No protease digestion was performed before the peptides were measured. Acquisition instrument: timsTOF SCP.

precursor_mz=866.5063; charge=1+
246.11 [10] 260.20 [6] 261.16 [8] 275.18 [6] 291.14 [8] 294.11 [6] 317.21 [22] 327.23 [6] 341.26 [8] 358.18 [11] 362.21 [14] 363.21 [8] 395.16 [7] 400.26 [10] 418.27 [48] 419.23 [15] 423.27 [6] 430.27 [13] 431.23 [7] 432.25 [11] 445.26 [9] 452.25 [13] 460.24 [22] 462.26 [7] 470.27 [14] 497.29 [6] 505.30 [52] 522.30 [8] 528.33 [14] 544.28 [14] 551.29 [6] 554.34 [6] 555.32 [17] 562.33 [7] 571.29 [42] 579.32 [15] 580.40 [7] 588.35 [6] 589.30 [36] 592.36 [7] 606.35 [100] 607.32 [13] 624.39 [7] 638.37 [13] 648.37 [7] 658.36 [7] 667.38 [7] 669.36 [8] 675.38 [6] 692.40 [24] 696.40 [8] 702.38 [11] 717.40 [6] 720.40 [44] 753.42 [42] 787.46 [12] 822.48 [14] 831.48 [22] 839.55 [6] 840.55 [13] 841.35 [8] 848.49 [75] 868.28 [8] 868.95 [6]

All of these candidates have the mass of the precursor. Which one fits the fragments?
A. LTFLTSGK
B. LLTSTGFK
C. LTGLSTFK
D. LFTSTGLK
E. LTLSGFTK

D, that is, LFTSTGLK. Series b and y, matched ions: 4 for A, 3 for B, 2 for C, 10 for D and 3 for E.

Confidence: confident
Peaks accounted for:
m/z 246.11: int STG
m/z 260.20: y2
m/z 261.16: b2
m/z 317.21: y3
m/z 362.21: b3
m/z 363.21: b3 isotope
m/z 400.26: y4-H2O
m/z 418.27: y4
m/z 431.23: b4-H2O
m/z 505.30: y5
m/z 579.32: a6
m/z 588.35: y6-H2O
m/z 589.30: b6-H2O
m/z 606.35: y6
m/z 607.32: b6
m/z 692.40: a7
m/z 702.38: b7-H2O
m/z 720.40: b7
m/z 753.42: y7
m/z 848.49: prec-H2O